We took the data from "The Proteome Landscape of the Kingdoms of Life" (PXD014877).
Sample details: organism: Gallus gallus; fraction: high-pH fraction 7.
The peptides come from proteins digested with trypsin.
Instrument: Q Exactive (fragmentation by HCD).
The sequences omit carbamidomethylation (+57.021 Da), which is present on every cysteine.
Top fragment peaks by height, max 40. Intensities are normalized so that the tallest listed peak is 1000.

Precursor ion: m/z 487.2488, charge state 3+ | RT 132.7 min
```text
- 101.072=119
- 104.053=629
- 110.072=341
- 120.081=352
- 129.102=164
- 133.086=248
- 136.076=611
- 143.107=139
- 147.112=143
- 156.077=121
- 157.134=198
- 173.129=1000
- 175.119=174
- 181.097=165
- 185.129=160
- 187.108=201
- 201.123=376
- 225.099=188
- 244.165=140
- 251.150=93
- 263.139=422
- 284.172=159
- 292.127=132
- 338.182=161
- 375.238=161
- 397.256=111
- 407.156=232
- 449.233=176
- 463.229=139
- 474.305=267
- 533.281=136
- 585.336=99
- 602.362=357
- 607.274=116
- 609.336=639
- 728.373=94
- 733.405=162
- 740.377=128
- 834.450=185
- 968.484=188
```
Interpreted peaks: y1 +K at 147.11, y2 +H at 284.17, y3 +L at 397.26, y5 +PD at 609.34, y6 +M at 740.38, y8 +DL at 968.48, b2 +SL at 201.12, b5 +YQD at 607.27, y1-H2O at 129.10, a2 at 173.13, LH internal at 251.15, YQ internal at 292.13, YQD internal at 407.16, PDLH internal at 463.23, Imm-Q at 101.07, Imm-M at 104.05, Imm-H at 110.07, Imm-Y at 136.08
Hits:
1) SLYQDLMPDLHK (99%)
Mods: none | Bonds covered: 8 of 11 | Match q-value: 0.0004